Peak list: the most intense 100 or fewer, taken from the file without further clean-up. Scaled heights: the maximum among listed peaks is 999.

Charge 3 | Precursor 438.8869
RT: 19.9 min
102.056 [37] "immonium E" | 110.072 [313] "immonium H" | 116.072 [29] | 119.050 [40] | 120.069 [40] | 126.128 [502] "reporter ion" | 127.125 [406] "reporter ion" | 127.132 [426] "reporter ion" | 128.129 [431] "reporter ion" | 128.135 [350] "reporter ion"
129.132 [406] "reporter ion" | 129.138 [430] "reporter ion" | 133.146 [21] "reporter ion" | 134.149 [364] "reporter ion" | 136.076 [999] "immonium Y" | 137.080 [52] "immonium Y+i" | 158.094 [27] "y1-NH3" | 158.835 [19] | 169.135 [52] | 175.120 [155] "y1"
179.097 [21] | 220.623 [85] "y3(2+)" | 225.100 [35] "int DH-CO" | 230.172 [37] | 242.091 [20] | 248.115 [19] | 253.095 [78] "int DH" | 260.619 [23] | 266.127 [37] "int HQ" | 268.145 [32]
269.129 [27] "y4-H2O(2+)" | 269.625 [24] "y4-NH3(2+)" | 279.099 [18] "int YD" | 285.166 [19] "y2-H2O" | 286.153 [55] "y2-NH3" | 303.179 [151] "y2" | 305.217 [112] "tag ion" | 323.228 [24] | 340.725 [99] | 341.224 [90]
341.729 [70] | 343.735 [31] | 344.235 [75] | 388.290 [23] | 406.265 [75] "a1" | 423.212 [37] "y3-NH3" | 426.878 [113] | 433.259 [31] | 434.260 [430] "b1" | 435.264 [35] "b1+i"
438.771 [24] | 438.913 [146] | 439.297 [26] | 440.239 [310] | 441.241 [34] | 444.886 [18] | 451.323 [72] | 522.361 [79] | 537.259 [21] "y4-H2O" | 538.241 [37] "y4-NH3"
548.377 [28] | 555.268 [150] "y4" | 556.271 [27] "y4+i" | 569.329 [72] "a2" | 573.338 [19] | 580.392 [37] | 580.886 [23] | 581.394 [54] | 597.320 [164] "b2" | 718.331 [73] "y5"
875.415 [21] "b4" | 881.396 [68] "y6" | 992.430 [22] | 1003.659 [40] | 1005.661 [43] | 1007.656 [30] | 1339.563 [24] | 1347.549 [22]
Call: [TMTpro]-EYYDHQR (99%)
Modified residues: a TMTpro tag on the N-terminus
Elemental formula: C52[13C]7H84N14[15N]2O18
Calculated mass: 1313.6325 Da
Matched intensity: 78%
Taxon: Mus musculus

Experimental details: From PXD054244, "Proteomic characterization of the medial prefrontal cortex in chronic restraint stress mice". The sample comes from Mus musculus. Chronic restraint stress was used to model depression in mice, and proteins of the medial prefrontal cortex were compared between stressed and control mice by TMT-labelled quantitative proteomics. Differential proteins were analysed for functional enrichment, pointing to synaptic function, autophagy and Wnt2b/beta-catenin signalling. Recorded for this sample: material: medial prefrontal cortex. Protease used: trypsin. Note that the instrument was Orbitrap Fusion Lumos.